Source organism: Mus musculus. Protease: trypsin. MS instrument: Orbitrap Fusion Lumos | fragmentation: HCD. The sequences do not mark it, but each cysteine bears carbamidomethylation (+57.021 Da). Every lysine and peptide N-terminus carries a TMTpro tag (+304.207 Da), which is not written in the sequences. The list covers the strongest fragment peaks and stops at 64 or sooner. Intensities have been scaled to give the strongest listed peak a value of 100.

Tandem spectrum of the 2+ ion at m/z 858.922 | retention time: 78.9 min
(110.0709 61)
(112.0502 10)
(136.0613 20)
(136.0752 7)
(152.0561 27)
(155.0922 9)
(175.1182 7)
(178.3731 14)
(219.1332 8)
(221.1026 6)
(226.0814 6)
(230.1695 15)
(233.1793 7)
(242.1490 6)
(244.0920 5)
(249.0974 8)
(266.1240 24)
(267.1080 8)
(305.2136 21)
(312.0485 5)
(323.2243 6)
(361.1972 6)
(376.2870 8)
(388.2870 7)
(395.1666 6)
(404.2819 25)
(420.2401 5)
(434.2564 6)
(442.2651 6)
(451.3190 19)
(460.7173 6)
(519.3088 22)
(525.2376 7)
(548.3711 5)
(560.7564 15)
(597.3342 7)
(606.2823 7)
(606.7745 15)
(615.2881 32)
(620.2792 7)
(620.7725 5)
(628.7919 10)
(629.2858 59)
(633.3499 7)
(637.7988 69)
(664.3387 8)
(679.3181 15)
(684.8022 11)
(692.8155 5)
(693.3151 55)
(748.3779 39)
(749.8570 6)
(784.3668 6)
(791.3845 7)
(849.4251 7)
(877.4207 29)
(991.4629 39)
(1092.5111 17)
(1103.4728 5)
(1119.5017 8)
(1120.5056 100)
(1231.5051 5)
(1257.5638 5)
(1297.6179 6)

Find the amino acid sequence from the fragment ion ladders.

The precursor, m/z 858.922 with charge state 2+, has neutral mass 1715.829 Da.

Take a proton (1.007) as the start and read the b series from the N-terminus:
b1 404.2819: +403.2746 = V with the terminal +304.21
b2 519.3088: +115.0269 = D
b3 633.3499: +114.0411 = N
b4 748.3779: +115.0280 = D
b5 877.4207: +129.0428 = E
b6 991.4629: +114.0422 = N
b7 1120.5056: +129.0427 = E
b8 1257.5638: +137.0582 = H
Between the last b ion and the whole peptide (MH+ - H2O): 441.26 = residues not identified by this step

Reading, N- to C-terminus: VDNDENEH<gap 441.26> (unresolved stretches are given as masses).

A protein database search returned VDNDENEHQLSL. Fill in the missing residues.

Gap 441.26 -> QLSL (441.259)
The whole peptide comes to 1715.829 Da, against 1715.829 measured.

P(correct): 0.99
Interpreted peaks:
110.0709	H immonium
219.1332	y2
226.0814	internal EN-H2O
242.1490	internal QL
244.0920	internal EN
249.0974	internal EH-H2O
266.1240	internal HQ
267.1080	internal EH
305.2136	whole tag
376.2870	a1
395.1666	internal EHQ
404.2819	b1
442.2651	y4-H2O
519.3088	b2
597.3342	y5
620.2792	b8-H2O²⁺
620.7725	b8-NH3²⁺
629.2858	b8²⁺
633.3499	b3
684.8022	b9-NH3²⁺
693.3151	b9²⁺
748.3779	b4
749.8570	b10²⁺
784.3668	b11-H2O²⁺
849.4251	a5
877.4207	b5
991.4629	b6
1092.5111	a7
1103.4728	b7-NH3
1120.5056	b7
1257.5638	b8